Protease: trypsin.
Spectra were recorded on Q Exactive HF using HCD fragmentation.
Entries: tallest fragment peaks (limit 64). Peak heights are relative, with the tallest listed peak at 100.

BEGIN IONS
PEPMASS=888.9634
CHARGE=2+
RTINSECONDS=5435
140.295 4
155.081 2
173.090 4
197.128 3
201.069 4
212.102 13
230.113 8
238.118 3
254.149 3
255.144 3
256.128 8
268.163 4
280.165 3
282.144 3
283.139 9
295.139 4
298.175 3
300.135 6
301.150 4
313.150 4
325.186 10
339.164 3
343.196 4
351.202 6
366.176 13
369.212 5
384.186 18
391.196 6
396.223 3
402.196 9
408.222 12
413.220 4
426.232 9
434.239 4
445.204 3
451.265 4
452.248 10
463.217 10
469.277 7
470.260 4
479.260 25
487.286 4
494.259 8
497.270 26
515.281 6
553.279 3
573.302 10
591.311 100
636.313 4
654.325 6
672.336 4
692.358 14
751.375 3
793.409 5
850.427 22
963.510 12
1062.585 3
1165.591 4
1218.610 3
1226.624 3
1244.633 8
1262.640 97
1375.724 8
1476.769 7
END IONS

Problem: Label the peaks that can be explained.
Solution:
mz,ion
155.081,int. AT-H2O
173.090,int. AT
201.069,int. PC
212.102,b(3)-H2O
230.113,b(3)
282.144,int. PPS
283.139,b(4)-H2O
300.135,int. PCV
301.150,b(4)
384.186,b(5)-H2O
402.196,b(5)
413.220,int. LPCV
445.204,int. PPSY
487.286,a(6)
494.259,y(4)
497.270,b(6)-H2O
515.281,b(6)
573.302,y(5)-H2O
591.311,y(5)
692.358,y(6)
793.409,y(7)
850.427,y(8)
963.510,y(9)
1062.585,y(10)
1165.591,y(11)
1244.633,y(12)-H2O
1262.640,y(12)
1375.724,y(13)
1476.769,y(14)

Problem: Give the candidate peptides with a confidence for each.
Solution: {"GATATLPCVLGTTPPSYK": 0.99}